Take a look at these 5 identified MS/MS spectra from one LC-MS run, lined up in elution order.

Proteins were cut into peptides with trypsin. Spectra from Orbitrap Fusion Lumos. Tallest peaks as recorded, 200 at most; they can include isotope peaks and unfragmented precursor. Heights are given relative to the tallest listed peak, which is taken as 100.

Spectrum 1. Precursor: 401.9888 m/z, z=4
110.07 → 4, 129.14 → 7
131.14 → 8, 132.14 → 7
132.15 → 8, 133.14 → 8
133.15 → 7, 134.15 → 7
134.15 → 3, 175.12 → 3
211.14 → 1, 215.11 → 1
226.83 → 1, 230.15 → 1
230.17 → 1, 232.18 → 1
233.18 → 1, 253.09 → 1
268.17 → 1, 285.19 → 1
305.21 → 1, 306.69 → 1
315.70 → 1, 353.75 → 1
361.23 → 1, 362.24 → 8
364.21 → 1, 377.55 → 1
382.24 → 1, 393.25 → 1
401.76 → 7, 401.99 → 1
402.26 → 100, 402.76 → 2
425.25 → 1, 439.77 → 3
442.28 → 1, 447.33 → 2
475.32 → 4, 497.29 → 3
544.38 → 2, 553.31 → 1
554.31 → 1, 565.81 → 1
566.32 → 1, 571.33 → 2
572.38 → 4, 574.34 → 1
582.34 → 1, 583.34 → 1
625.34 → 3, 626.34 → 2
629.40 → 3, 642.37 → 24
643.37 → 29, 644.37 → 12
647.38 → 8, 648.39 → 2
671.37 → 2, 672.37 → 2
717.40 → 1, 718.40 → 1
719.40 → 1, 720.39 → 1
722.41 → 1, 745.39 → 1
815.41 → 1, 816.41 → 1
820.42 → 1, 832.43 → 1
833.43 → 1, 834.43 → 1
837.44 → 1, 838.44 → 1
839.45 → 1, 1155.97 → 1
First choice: [+304.2071]-GIHN[+0.9840]GDK[+304.2071]VR
Match probability: 99%
Matched intensity: 29%
Fragment annotation: 132.15 = reporter, 131.14 = reporter, 362.24 = b1, 133.14 = reporter, 129.14 = reporter, 134.15 = reporter, 133.15 = reporter, 132.14 = reporter, 475.32 = b2, 110.07 = immonium H, 134.15 = reporter, 175.12 = y1, 497.29 = y6(2+), 439.77 = y5(2+), 447.33 = a2, 401.99 = precursor(4+), 377.55 = y7(3+), 353.75 = y3(2+), 364.21 = b4(2+), 565.81 = y7(2+), 305.21 = whole tag, 306.69 = b3(2+), 566.32 = y7(2+) isotope

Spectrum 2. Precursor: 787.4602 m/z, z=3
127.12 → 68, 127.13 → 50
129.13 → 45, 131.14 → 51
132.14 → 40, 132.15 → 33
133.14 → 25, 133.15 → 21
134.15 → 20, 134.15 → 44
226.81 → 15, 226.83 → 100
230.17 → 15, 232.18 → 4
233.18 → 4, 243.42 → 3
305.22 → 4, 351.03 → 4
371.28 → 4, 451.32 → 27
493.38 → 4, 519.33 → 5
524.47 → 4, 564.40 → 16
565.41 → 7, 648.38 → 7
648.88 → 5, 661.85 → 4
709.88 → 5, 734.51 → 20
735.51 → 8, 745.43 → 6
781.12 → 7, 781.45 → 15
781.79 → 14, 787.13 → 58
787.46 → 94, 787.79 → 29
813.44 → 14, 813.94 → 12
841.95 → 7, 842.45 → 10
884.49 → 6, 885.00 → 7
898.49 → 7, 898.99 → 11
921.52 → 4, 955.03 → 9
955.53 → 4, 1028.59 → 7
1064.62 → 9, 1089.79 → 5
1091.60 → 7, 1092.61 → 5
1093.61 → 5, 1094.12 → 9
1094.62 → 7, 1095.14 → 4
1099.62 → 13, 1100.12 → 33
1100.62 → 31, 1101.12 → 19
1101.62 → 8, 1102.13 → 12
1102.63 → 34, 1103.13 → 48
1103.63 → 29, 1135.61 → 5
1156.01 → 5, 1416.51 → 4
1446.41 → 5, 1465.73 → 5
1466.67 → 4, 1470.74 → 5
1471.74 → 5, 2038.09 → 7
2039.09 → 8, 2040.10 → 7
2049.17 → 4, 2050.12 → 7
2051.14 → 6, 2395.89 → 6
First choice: [+304.2071]-GGVSK[+304.2071]EETNDGILK[+304.2071] selected as M+1
Match probability: 99%
Matched intensity: 60%
Fragment annotation: 787.46 = precursor(3+) isotope, 127.12 = reporter, 787.13 = precursor(3+), 131.14 = reporter, 127.13 = reporter, 129.13 = reporter, 134.15 = reporter, 132.14 = reporter, 132.15 = reporter, 787.79 = precursor(3+) 2nd isotope, 451.32 = y1, 133.14 = reporter, 133.15 = reporter, 134.15 = reporter, 734.51 = y4, 564.40 = y2, 781.45 = precursor-17(3+), 813.44 = b10(2+), 781.79 = precursor-17(3+) isotope, 813.94 = b10(2+) isotope, 898.99 = b12(2+) isotope, 842.45 = b11(2+) isotope, 955.03 = b13(2+), 1064.62 = y7, 735.51 = y4 isotope, 841.95 = b11(2+), 898.49 = b12(2+), 781.12 = precursor-18(3+), 565.41 = y2 isotope, 648.38 = b7(2+), 519.33 = b5(2+), 648.88 = b7(2+) isotope, 305.22 = whole tag, 661.85 = y9(2+), 921.52 = y11(2+), 955.53 = b13(2+) isotope

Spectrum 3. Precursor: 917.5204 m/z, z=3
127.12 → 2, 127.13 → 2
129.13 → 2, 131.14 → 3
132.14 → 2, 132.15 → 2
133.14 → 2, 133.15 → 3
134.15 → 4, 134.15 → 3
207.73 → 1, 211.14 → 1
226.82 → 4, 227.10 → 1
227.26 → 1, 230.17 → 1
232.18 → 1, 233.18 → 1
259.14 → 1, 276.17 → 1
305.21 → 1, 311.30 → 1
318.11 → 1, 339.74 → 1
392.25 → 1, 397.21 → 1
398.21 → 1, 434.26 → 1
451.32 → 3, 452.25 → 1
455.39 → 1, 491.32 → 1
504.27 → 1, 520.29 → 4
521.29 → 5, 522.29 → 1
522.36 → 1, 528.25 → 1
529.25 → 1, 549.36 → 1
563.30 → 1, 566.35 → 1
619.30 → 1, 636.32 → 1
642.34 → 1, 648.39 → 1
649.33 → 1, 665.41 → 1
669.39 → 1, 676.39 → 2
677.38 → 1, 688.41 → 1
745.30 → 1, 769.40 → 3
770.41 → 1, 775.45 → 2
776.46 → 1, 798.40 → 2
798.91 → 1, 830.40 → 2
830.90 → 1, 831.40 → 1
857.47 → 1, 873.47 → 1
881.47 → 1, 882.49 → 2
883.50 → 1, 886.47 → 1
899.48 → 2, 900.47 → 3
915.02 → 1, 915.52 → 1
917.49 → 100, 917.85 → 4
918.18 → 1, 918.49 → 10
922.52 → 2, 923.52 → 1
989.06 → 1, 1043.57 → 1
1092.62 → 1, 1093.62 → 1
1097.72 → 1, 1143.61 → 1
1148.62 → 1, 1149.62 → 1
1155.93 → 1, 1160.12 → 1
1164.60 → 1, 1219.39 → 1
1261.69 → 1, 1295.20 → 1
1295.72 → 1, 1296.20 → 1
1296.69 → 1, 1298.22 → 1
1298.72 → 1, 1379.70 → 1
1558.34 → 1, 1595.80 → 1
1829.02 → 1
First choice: [+304.2071]-EQ[+0.9840]IVFPEINYDK[+304.2071]VDK[+304.2071]
Match probability: 99%
Matched intensity: 21%
Fragment annotation: 134.15 = reporter, 134.15 = reporter, 133.15 = reporter, 451.32 = y1, 131.14 = reporter, 133.14 = reporter, 132.15 = reporter, 127.12 = reporter, 775.45 = b4, 132.14 = reporter, 922.52 = b5, 676.39 = b3, 129.13 = reporter, 127.13 = reporter, 563.30 = b2, 923.52 = b5 isotope, 915.02 = y10(2+), 566.35 = y2, 915.52 = y10(2+) isotope, 305.21 = whole tag, 549.36 = y4(2+), 434.26 = b1, 776.46 = b4 isotope, 677.38 = b3 isotope, 1829.02 = y10, 665.41 = y3, 648.39 = a3, 1148.62 = b7, 1261.69 = b8, 1149.62 = b7 isotope, 1097.72 = y4, 1043.57 = b12(2+), 688.41 = y6(2+)

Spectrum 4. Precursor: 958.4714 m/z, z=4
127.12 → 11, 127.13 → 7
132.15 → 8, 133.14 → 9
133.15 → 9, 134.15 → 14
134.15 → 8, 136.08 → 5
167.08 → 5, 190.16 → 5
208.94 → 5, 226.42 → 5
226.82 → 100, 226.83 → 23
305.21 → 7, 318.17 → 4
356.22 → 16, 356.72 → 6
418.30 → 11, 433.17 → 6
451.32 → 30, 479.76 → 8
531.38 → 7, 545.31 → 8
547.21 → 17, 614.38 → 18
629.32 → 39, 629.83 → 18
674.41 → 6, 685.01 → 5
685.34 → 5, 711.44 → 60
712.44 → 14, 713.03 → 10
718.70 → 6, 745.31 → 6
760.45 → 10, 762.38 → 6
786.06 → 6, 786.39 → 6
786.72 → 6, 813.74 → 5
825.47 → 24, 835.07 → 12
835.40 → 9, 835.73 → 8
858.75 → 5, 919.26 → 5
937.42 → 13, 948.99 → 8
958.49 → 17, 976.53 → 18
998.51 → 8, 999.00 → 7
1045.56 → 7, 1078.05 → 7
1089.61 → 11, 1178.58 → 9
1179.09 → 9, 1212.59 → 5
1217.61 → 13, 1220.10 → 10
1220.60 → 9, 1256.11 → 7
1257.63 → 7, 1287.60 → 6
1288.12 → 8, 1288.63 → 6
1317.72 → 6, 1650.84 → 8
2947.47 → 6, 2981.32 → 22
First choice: [+304.2071]-ILNDSEIIDFADHHAGTMAM[+15.9949]APN[+0.9840]GYNPYK[+304.2071]
Match probability: 90%
Matched intensity: 61%
Fragment annotation: 711.44 = y3, 629.32 = y8(2+), 451.32 = y1, 825.47 = y4, 976.53 = b6, 629.83 = y8(2+) isotope, 614.38 = y2, 547.21 = internal-PN[+0.9840]GYN, 356.22 = y3(2+), 134.15 = reporter, 712.44 = y3 isotope, 835.07 = b20(3+), 127.12 = reporter, 418.30 = b1, 1089.61 = b7, 760.45 = b4, 133.14 = reporter, 133.15 = reporter, 835.40 = b20(3+) isotope, 1179.09 = b19(2+) isotope, 1178.58 = b19(2+), 134.15 = reporter, 132.15 = reporter, 998.51 = b15(2+), 1650.84 = b12, 835.73 = b20(3+) 2nd isotope, 305.21 = whole tag, 1045.56 = y6, 1257.63 = y8, 127.13 = reporter, 531.38 = b2, 718.70 = b17(3+), 1287.60 = b21(2+), 786.72 = b19(3+) 2nd isotope, 356.72 = y3(2+) isotope, 786.06 = b19(3+), 433.17 = internal-PN[+0.9840]GY, 786.39 = b19(3+) isotope, 1317.72 = b9, 762.38 = b18(3+), 858.75 = b21(3+), 685.34 = b16(3+) isotope, 136.08 = immonium Y, 685.01 = b16(3+)

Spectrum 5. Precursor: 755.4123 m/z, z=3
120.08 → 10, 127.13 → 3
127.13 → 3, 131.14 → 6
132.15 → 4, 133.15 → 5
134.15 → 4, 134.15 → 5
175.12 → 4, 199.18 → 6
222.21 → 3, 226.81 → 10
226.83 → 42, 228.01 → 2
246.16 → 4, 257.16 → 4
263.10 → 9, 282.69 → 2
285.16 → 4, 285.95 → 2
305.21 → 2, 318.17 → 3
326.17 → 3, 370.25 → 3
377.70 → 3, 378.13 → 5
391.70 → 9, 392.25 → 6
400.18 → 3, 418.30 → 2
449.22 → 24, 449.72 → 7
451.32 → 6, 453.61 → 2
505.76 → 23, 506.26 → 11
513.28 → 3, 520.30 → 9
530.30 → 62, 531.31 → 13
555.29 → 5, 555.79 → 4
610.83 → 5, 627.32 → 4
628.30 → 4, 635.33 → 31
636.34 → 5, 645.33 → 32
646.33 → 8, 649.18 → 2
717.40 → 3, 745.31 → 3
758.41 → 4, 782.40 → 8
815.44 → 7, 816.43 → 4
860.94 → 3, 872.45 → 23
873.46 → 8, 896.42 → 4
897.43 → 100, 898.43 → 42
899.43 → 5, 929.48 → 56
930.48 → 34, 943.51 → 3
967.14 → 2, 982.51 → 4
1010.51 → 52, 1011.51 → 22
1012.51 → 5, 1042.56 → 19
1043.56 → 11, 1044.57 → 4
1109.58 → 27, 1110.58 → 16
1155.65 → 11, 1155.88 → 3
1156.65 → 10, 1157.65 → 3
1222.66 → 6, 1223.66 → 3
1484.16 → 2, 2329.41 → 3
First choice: [+304.2071]-SQDFDLVIIGGGIN[+0.9840]GAGVAR
Match probability: 99%
Matched intensity: 76%
Fragment annotation: 897.43 = b5, 530.30 = y6, 929.48 = y11, 1010.51 = b6, 898.43 = b5 isotope, 930.48 = y11 isotope, 645.33 = y7, 635.33 = b3, 1109.58 = b7, 872.45 = y10, 1011.51 = b6 isotope, 1042.56 = y12, 1110.58 = b7 isotope, 531.31 = y6 isotope, 1155.65 = y13, 1043.56 = y12 isotope, 1156.65 = y13 isotope, 120.08 = immonium F, 520.30 = b2, 263.10 = internal-DF, 782.40 = b4, 873.46 = y10 isotope, 646.33 = y7 isotope, 815.44 = y9, 392.25 = b1, 131.14 = reporter, 1222.66 = b8, 378.13 = internal-DFD, 636.34 = b3 isotope, 899.43 = b5 2nd isotope, 134.15 = reporter, 133.15 = reporter, 758.41 = y8, 816.43 = y9 isotope, 134.15 = reporter, 175.12 = y1, 246.16 = y2, 982.51 = a6, 132.15 = reporter, 628.30 = y7-17, 1044.57 = y12 2nd isotope, 285.16 = internal-IGGG, 127.13 = reporter, 127.13 = reporter, 513.28 = y6-17, 1157.65 = y13 2nd isotope, 1223.66 = b8 isotope